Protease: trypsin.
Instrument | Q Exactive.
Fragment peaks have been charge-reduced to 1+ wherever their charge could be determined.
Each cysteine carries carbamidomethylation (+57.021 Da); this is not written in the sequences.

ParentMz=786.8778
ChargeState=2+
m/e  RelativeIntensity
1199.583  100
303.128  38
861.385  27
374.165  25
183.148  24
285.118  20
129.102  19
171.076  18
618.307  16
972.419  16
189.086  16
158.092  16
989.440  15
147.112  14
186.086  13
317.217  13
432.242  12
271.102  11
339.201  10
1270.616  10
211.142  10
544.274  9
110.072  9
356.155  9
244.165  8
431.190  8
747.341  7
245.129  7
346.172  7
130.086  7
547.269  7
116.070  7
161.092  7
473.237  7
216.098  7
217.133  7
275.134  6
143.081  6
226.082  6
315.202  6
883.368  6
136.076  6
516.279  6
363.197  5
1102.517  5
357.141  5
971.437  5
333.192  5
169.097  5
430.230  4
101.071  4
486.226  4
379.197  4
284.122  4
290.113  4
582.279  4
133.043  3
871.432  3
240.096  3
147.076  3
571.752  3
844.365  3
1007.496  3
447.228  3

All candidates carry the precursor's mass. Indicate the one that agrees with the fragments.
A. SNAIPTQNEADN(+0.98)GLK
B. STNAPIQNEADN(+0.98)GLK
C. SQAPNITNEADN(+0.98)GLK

B - STNAPIQNEADN(+0.98)GLK. Matches among the b and y ions: 8 for A, 14 for B and 8 for C.

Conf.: 0.99
Fragment ions:
101.071,imm. Q
129.102,y1-H2O+
130.086,y1-NH3+
147.112,y1+
158.092,int. NA-CO
161.092,a2+
169.097,int. AP
171.076,b2-H2O+
183.148,int. PI-CO
186.086,int. NA
189.086,b2+
211.142,int. PI
216.098,int. TN
275.134,a3+
285.118,b3-H2O+
303.128,b3+
317.217,y3+
339.201,int. PIQ
346.172,a4+
356.155,b4-H2O+
357.141,b4-NH3+
374.165,b4+
432.242,y4+
486.226,y9-H2O++
547.269,y5+
618.307,y6+
747.341,y7+
844.365,y8-NH3+
861.385,y8+
971.437,y9-H2O+
972.419,y9-NH3+
989.440,y9+
1102.517,y10+
1199.583,y11+
1270.616,y12+